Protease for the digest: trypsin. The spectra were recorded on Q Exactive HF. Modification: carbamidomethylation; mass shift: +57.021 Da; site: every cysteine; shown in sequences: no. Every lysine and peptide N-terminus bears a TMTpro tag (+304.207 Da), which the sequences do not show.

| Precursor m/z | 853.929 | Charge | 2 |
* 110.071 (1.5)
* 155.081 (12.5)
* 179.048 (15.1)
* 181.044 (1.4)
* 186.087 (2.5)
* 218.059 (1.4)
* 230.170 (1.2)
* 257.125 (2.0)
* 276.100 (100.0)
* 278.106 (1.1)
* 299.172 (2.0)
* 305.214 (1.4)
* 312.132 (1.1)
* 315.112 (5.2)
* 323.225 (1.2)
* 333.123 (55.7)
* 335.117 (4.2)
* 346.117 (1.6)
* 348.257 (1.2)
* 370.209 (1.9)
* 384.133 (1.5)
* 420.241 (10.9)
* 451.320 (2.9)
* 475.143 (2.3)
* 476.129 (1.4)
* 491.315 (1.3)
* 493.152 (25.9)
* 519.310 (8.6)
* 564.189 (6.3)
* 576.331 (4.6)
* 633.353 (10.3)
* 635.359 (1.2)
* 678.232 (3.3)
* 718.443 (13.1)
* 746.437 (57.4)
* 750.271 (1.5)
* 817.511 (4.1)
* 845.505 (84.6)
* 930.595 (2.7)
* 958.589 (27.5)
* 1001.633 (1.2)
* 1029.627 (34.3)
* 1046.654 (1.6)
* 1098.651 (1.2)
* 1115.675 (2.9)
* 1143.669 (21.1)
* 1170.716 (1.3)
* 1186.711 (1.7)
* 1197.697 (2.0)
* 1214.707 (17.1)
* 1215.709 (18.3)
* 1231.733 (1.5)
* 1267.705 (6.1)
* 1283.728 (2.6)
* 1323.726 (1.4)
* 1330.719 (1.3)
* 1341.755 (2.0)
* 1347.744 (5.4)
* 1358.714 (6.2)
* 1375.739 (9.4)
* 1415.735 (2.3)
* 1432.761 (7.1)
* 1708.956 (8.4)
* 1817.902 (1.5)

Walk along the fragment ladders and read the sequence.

Taking the precursor at m/z 853.929 with its charge of 2+, we get a neutral mass of 1705.843 Da.

In the y series, reading runs from the C-terminus and begins at water plus a proton (19.018):
y1 179.048: +160.030 = C(+57.02)
y2 276.100: +97.052 = P
y3 333.123: +57.023 = G
y4 493.152: +160.029 = C(+57.02)
y5 564.189: +71.037 = A
y6 678.232: +114.043 = N
The whole peptide (MH+) lies 1028.62 above the last y ion, matching a gap (residues unknown)

b ions: N-terminus first, starting mass one proton (1.007):
b1 420.241: +419.234 = D with the terminal +304.21
b2 519.310: +99.069 = V
b3 576.331: +57.021 = G
b4 633.353: +57.022 = G
b5 746.437: +113.084 = L/I
b6 845.505: +99.068 = V
b7 958.589: +113.084 = L/I
b8 1029.627: +71.038 = A
b9 1143.669: +114.042 = N
b10 1214.707: +71.038 = A

The matched peptide is DVGGIVLANACGPC, calculated mass 1705.845 Da. Note that the steps do not separate L from I.

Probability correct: 0.99
Annotated peaks:
y1 179.048
y2 276.100
y3 333.123
y4 493.152
y5 564.189
y6 678.232
b1 420.241
b2 519.310
b3 576.331
b4 633.353
b5 746.437
b6 845.505
b7 958.589
b8 1029.627
b9 1143.669
b10 1214.707
y3-H2O 315.112
y4-H2O 475.143
a2 491.315
a5 718.443
a6 817.511
a7 930.595
a8 1001.633
a9 1115.675
a10 1186.711
internal GP 155.081
internal AN 186.087
internal CG 218.059
internal ANA 257.125
internal LAN 299.172
internal NAC 346.117
internal LANA 370.209
whole tag 305.214
b10 M+1 1215.709